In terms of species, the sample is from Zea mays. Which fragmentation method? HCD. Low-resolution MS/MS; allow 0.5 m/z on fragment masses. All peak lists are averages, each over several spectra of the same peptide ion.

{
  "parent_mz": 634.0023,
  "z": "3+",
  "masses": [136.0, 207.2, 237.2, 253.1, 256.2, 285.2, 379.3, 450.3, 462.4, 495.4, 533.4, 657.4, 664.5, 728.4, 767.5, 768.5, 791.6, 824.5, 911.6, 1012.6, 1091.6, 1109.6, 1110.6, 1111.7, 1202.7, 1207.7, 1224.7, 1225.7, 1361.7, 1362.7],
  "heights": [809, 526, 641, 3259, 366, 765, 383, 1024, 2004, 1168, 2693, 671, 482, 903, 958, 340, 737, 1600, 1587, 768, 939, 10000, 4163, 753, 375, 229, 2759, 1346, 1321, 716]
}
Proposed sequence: LLAAAVHDPTSGSFASSIR, 0.99
Chemical formula: C83H134N24O27
Calculated monoisotopic mass: 1898.9850 Da
Intensity explained: 76%
Assigned peaks:
m/z 462.4: y4
m/z 495.4: b10²⁺
m/z 533.4: y5
m/z 767.5: y7
m/z 768.5: y7 M+1
m/z 791.6: b8
m/z 824.5: y8
m/z 911.6: y9
m/z 1012.6: y10
m/z 1091.6: y11-H2O
m/z 1109.6: y11
m/z 1110.6: y11 M+1
m/z 1202.7: b13-H2O
m/z 1207.7: y12-NH3
m/z 1224.7: y12
m/z 1225.7: y12 M+1
m/z 1361.7: y13
m/z 1362.7: y13 M+1